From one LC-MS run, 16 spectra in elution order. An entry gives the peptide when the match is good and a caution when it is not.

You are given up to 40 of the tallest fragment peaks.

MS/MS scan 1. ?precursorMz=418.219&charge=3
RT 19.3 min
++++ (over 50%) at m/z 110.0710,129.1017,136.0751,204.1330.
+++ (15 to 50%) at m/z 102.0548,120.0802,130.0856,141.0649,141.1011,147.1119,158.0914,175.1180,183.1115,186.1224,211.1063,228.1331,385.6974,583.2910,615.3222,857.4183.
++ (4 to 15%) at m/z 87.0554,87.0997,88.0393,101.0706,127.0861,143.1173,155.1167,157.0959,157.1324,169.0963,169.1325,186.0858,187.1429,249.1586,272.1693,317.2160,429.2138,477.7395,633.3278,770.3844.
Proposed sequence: LNAPSHW[+15.9949]NLGK
ID confidence: 70%
Matched peaks: 87.0554 (immonium N); 110.0710 (immonium H); 129.1017 (y1-H2O); 130.0856 (y1-NH3); 147.1119 (y1); 186.1224 (y2-H2O); 204.1330 (y2); 211.1063 (b2-NH3); 228.1331 (b2); 317.2160 (y3); 385.6974 (y6++); 429.2138 (y7++); 477.7395 (y8++); 633.3278 (y5); 770.3844 (y6); 857.4183 (y7)

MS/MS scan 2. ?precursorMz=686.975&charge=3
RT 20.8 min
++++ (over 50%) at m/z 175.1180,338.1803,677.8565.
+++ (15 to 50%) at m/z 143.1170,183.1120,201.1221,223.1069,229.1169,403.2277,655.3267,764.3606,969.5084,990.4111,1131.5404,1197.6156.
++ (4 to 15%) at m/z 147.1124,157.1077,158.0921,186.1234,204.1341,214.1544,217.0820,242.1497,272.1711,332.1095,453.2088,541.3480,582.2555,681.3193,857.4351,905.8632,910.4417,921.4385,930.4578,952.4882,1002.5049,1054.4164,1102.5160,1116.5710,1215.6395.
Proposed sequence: LDSE[+57.0215]LKNMQDM[+15.9949]VEDYR
ID confidence: 15%
Also possible: [+57.0215]-LDSELKNMQDM[+15.9949]VEDYR, probability 10%
The fragments leave the site open.
Matched peaks for the leading candidate: 157.1077 (y1-H2O); 158.0921 (y1-NH3); 175.1180 (y1); 201.1221 (a2); 229.1169 (b2); 338.1803 (y2); 453.2088 (y3); 582.2555 (y4); 681.3193 (y5); 764.3606 (y6-CH4SO); 857.4351 (b7); 1054.4164 (y8-NH3)

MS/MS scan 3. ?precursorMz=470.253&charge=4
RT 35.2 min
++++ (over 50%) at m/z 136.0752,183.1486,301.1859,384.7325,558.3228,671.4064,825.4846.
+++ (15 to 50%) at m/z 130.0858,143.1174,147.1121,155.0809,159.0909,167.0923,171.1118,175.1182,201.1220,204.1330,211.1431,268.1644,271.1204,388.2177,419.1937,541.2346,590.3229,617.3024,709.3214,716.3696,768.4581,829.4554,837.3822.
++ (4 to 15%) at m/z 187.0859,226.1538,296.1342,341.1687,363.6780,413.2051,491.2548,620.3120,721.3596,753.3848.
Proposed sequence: IPGRDDPAQVIVFH[+57.0215]EK
ID confidence: 25%
Also possible: IPGRDDPAQVIVFHE[+57.0215]K, probability 10%
The fragments leave the site open.
Matched peaks for the leading candidate: 130.0858 (y1-NH3); 147.1121 (y1); 183.1486 (a2); 211.1431 (b2); 268.1644 (b3); 617.3024 (y4); 716.3696 (y5); 829.4554 (y6)

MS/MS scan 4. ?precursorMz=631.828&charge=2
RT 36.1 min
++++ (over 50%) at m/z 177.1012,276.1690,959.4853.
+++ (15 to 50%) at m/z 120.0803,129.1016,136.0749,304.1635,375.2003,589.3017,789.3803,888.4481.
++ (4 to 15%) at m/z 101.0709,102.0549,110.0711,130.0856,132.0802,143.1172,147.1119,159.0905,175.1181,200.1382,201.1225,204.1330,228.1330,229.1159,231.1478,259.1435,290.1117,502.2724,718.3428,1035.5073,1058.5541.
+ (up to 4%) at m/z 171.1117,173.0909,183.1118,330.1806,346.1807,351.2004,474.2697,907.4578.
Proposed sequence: [+57.0215]-FVAVAESGVGNR
ID confidence: 85%
Chemical formula: C54H87N17O18 | Intensity explained: 73% | Protein match: Uncharacterized protein (PTTT1_LOCUS32591, A0A8J9X8S0) | Residues: 155-166 | Protein's organism: Phaeodactylum tricornutum
Matched peaks: 102.0549 (immonium E); 120.0803 (immonium F); 143.1172 (internal VA-CO); 171.1117 (internal VA); 175.1181 (y1); 177.1012 (a1); 276.1690 (a2); 304.1635 (b2); 346.1807 (y3); 375.2003 (b3); 474.2697 (b4); 502.2724 (y5); 589.3017 (y6); 718.3428 (y7); 789.3803 (y8); 888.4481 (y9); 959.4853 (y10); 1058.5541 (y11)

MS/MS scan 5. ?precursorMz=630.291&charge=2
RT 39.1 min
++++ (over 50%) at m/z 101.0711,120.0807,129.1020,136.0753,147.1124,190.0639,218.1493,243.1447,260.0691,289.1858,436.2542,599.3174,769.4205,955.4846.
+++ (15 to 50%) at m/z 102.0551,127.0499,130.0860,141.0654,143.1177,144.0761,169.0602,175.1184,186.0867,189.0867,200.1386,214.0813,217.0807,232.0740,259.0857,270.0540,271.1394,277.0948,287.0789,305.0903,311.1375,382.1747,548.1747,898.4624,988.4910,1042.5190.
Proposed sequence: [+57.0215]-C[+57.0215]SGEGIYFAAK
ID confidence: 90%
Chemical formula: C55H82N14O18S | Intensity explained: 65% | Protein match: Geranylgeranyl diphosphate reductase, chloroplastic (PTTT1_LOCUS1495, A0A8J9T4A5) | Residues: 227-237 | Protein's organism: Phaeodactylum tricornutum
Matched peaks: 102.0551 (immonium E); 120.0807 (immonium F); 129.1020 (y1-H2O); 130.0860 (y1-NH3); 136.0753 (immonium Y); 147.1124 (y1); 190.0639 (a1); 200.1386 (y2-H2O); 218.1493 (y2); 277.0948 (a2); 287.0789 (b2-H2O); 289.1858 (y3); 305.0903 (b2); 311.1375 (internal YF); 382.1747 (internal YFA); 436.2542 (y4); 548.1747 (b5); 599.3174 (y5); 769.4205 (y7); 898.4624 (y8); 955.4846 (y9); 1042.5190 (y10)

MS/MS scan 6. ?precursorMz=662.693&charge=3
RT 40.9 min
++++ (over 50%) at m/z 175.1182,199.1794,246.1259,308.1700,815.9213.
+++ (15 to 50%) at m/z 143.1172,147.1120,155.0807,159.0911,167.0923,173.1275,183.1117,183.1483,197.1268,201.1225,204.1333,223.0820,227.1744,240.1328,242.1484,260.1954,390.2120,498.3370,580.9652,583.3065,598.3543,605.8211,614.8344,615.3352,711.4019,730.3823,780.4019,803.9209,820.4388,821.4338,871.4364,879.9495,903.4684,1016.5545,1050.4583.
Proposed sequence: ILQATTETSGVRDDIPLR picked at isotope +1
ID confidence: 90%
Chemical formula: C84H145N25O30 | Intensity explained: 30% | Protein match: protein-tyrosine sulfotransferase (PHATRDRAFT_42741, B7FPD3) | Residues: 550-567 | Protein's organism: Phaeodactylum tricornutum
Matched peaks: 175.1182 (y1); 199.1794 (a2); 227.1744 (b2); 498.3370 (y4); 614.8344 (y11++); 615.3352 (y11++ isotope); 780.4019 (y14++); 815.9213 (y15++); 871.4364 (y16-NH3++); 879.9495 (y16++)

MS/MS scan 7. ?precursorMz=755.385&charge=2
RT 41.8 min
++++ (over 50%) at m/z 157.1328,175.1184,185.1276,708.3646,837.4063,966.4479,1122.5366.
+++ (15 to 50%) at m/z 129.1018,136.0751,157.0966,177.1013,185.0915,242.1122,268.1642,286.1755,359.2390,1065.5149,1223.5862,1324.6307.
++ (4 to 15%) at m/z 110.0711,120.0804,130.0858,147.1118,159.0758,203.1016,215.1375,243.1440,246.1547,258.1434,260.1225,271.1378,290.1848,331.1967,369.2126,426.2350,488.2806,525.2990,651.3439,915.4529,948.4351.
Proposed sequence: ALTTGVEEGYEIAR picked at isotope +1
ID confidence: 99%
Chemical formula: C65H105N17O24 | Intensity explained: 88% | Protein match: dolichyl-diphosphooligosaccharide--protein glycotransferase (PHATRDRAFT_55198, B7GE39) | Residues: 593-606 | Protein's organism: Phaeodactylum tricornutum
Matched peaks: 129.1018 (internal GV-CO); 136.0751 (immonium Y); 157.0966 (internal GV); 157.1328 (a2); 159.0758 (internal TG); 175.1184 (y1); 185.0915 (internal TT-H2O); 185.1276 (b2); 203.1016 (internal TT); 215.1375 (internal LT); 242.1122 (internal TTG-H2O); 246.1547 (y2); 258.1434 (internal TGV); 260.1225 (internal TTG); 268.1642 (b3-H2O); 286.1755 (b3); 359.2390 (y3); 369.2126 (b4-H2O); 426.2350 (b5-H2O); 488.2806 (y4); 525.2990 (b6-H2O); 651.3439 (y5); 708.3646 (y6); 837.4063 (y7); 948.4351 (y8-H2O); 966.4479 (y8); 1065.5149 (y9); 1122.5366 (y10); 1223.5862 (y11); 1324.6307 (y12)

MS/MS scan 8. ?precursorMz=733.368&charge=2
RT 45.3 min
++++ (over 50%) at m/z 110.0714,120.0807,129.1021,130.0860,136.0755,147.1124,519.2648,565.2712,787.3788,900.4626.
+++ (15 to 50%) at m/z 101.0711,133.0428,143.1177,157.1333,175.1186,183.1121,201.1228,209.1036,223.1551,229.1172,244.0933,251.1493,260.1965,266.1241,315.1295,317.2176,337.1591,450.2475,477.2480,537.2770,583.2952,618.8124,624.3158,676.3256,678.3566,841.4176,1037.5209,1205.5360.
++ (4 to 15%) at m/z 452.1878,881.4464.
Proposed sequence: LDAGAHIYFC[+57.0215]GLK picked at isotope +1
ID confidence: 99%
Chemical formula: C67H101N17O18S | Intensity explained: 89%
Matched peaks: 110.0714 (immonium H); 120.0807 (immonium F); 129.1021 (y1-H2O); 130.0860 (y1-NH3); 133.0428 (immonium C(cam)); 136.0755 (immonium Y); 147.1124 (y1); 201.1228 (a2); 209.1036 (internal AH); 223.1551 (internal HI-CO); 229.1172 (b2); 244.0933 (internal DAG); 251.1493 (internal HI); 260.1965 (y2); 266.1241 (internal GAH); 315.1295 (internal DAGA); 317.2176 (y3); 337.1591 (internal AGAH); 477.2480 (y4); 519.2648 (y8++); 537.2770 (a6); 565.2712 (b6); 583.2952 (y10++); 618.8124 (y11++); 624.3158 (y5); 676.3256 (y12++); 678.3566 (b7); 787.3788 (y6); 841.4176 (b8); 900.4626 (y7); 1037.5209 (y8); 1205.5360 (b11)

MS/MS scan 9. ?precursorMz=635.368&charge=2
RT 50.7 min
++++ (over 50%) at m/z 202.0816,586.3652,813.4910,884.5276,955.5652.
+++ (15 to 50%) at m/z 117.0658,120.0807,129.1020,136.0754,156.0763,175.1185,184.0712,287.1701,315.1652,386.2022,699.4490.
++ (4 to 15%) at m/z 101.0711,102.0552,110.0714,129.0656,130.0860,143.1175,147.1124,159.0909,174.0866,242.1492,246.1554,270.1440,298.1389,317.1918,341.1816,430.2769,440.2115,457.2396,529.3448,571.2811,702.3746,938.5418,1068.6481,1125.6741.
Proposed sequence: [+57.0215]-SGLAANIGVLAAR
ID confidence: 90%
Chemical formula: C54H96N18O17 | Intensity explained: 78% | Protein match: Uncharacterized protein (PTTT1_LOCUS14250, A0A8J9S3Q2) | Residues: 30-42 | Protein's organism: Phaeodactylum tricornutum
Matched peaks: 117.0658 (a1); 174.0866 (a2); 175.1185 (y1); 184.0712 (b2-H2O); 202.0816 (b2); 242.1492 (internal GLA); 246.1554 (y2); 287.1701 (a3); 315.1652 (b3); 317.1918 (y3); 386.2022 (b4); 430.2769 (y4); 457.2396 (b5); 529.3448 (y5); 571.2811 (b6); 586.3652 (y6); 699.4490 (y7); 813.4910 (y8); 884.5276 (y9); 938.5418 (y10-NH3); 955.5652 (y10); 1068.6481 (y11); 1125.6741 (y12)

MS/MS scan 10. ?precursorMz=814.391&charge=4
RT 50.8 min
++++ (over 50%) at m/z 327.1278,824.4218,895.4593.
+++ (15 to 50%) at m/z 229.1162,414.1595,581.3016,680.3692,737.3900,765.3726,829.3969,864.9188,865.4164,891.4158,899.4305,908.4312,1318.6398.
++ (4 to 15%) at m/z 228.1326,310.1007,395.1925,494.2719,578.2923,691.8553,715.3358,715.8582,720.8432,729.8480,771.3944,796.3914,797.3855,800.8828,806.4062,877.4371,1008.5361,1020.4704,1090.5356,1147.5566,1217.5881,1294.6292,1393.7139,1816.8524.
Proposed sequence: none found

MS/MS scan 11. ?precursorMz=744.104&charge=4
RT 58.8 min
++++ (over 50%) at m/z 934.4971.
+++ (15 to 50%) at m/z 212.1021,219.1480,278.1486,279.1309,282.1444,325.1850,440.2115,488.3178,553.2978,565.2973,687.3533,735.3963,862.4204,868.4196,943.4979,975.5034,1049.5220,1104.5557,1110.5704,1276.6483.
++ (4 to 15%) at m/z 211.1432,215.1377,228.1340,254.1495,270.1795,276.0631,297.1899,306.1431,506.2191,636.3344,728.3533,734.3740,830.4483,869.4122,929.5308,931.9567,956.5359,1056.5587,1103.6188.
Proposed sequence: ALC[+57.0215]DEGEVHVVMVEDGKELGAWC[+57.0215]GLAK picked at isotope +1
ID confidence: 60%
Matched peaks: 506.2191 (b9++); 636.3344 (y12-H2O++); 734.3740 (y6); 862.4204 (y8); 931.9567 (y17++); 975.5034 (y9); 1104.5557 (y10)

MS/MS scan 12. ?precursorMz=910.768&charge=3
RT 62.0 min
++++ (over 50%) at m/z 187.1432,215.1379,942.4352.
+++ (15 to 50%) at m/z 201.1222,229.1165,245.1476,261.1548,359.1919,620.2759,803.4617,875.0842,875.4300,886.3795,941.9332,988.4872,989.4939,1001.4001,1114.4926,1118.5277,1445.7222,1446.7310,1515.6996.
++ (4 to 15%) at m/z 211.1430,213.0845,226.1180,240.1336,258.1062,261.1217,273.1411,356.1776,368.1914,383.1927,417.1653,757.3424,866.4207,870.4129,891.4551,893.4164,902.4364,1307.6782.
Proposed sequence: TILDAFGEPAAQSSNILDEHGC[+57.0215]IDR picked at isotope +1
ID confidence: 90%
Chemical formula: C115H181N33O42S | Intensity explained: 48% | Protein match: Dephospho-CoA kinase (PTTT1_LOCUS12788, A0A8J9X4T9) | Residues: 40-64 | Protein's organism: Phaeodactylum tricornutum
Matched peaks: 187.1432 (a2); 215.1379 (b2); 240.1336 (internal PAA); 368.1914 (internal PAAQ); 620.2759 (y5); 757.3424 (y6); 886.3795 (y7); 893.4164 (y16++); 941.9332 (y17++); 942.4352 (y17++ isotope); 1001.4001 (y8); 1114.4926 (y9); 1515.6996 (y13)

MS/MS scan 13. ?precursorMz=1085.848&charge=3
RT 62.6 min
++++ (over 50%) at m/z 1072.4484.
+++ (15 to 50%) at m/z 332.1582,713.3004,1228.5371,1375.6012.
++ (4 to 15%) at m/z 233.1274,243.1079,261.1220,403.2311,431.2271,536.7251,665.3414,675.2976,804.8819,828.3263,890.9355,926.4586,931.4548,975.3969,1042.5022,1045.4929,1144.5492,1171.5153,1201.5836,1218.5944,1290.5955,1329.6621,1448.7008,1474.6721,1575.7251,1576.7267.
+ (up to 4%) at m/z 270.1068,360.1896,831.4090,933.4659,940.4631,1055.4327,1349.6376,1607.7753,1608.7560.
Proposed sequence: APYVEDVRDVGKYDATVFGVPFDGGC[+57.0215]TYR picked at isotope +2
ID confidence: 99%
Chemical formula: C146H213N37O46S | Intensity explained: 86% | Protein match: Agmatinase (PHATRDRAFT_40880, B7GCN5) | Residues: 107-135 | Protein's organism: Phaeodactylum tricornutum
Matched peaks: 233.1274 (internal PY-CO); 261.1220 (internal PY); 332.1582 (b3); 360.1896 (internal PYV); 403.2311 (a4); 431.2271 (b4); 536.7251 (y9++); 665.3414 (b12++); 675.2976 (b6); 713.3004 (y6); 828.3263 (y7); 931.4548 (b17-NH3++); 975.3969 (y8); 1045.4929 (b9); 1055.4327 (y9-NH3); 1072.4484 (y9); 1144.5492 (b10); 1171.5153 (y10); 1201.5836 (b11); 1228.5371 (y11); 1329.6621 (b12); 1375.6012 (y12); 1474.6721 (y13); 1575.7251 (y14); 1576.7267 (y14 isotope); 1607.7753 (b14)

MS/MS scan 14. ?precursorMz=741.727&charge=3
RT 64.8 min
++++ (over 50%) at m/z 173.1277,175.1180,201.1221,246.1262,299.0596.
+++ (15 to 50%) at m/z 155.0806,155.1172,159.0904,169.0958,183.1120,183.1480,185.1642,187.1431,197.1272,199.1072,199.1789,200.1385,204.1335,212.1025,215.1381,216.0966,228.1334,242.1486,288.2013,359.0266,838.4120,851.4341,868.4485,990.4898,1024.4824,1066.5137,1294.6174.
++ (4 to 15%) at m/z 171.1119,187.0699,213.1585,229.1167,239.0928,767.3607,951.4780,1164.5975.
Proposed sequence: TVVTDHNAIDLDQAKIEDLL
ID confidence: 75%
Matched peaks: 173.1277 (a2); 183.1120 (b2-H2O); 201.1221 (b2); 767.3607 (b7); 838.4120 (b8); 951.4780 (b9); 1066.5137 (b10); 1294.6174 (b12)

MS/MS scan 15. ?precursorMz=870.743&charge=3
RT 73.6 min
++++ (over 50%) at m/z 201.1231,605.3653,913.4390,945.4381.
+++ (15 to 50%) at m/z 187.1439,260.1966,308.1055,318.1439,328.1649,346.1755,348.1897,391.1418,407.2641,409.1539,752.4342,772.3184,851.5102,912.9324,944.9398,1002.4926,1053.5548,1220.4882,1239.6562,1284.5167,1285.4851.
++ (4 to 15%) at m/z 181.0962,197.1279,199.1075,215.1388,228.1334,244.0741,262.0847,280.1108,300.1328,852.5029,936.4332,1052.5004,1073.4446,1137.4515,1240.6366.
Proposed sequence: TVFC[+57.0215]TIPHM[+31.9898]DHWSDVFPTFLK
ID confidence: 75%
Also possible: TVFC[+57.0215]TIPHMDHW[+31.9898]SDVFPTFLK, probability 10%
The fragments leave the site open.
Protein match: NAD(P)-binding domain-containing protein (PTTT1_LOCUS31397, A0A8J9SAC1) | Residues: 108-128 | Protein's organism: Phaeodactylum tricornutum
Matched peaks for the leading candidate: 201.1231 (b2); 260.1966 (y2); 328.1649 (internal FPT-H2O); 346.1755 (internal FPT); 348.1897 (b3); 391.1418 (internal FC[+57.0215]T-H2O); 407.2641 (y3); 409.1539 (internal FC[+57.0215]T); 605.3653 (y5); 752.4342 (y6); 851.5102 (y7); 936.4332 (y15-NH3++); 944.9398 (y15++); 945.4381 (y15++ isotope); 1053.5548 (y9); 1239.6562 (y10)

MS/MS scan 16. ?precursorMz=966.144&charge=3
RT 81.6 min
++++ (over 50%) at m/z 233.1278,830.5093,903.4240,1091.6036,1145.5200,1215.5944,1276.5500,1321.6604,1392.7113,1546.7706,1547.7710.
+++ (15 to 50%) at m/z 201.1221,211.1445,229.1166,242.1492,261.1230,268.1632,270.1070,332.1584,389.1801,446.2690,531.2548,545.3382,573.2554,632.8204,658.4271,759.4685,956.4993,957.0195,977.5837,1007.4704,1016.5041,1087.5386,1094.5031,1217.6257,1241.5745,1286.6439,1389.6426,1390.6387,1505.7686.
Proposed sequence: EGTDVAREAAEM[+15.9949]ILADDNFATIISAVR picked at isotope +2
ID confidence: 90%
Chemical formula: C122H200N34O45S | Intensity explained: 39% | Protein match: Cation-transporting P-type ATPase N-terminal domain-containing protein (PHATRDRAFT_23629, B7GCD8) | Residues: 699-725 | Protein's organism: Phaeodactylum tricornutum
Matched peaks: 270.1070 (b3-H2O); 545.3382 (y5); 573.2554 (b6); 658.4271 (y6); 759.4685 (y7); 830.5093 (y8); 977.5837 (y9); 1091.6036 (y10); 1276.5500 (b12); 1321.6604 (y12); 1389.6426 (b13); 1390.6387 (b13 isotope); 1392.7113 (y13); 1505.7686 (y14)

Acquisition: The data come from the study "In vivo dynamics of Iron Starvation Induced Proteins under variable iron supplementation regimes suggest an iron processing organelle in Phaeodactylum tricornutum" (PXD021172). This sample is of Phaeodactylum tricornutum origin. Experimental condition: material: cells. Enzyme: trypsin. Instrument for these spectra: Q Exactive Plus.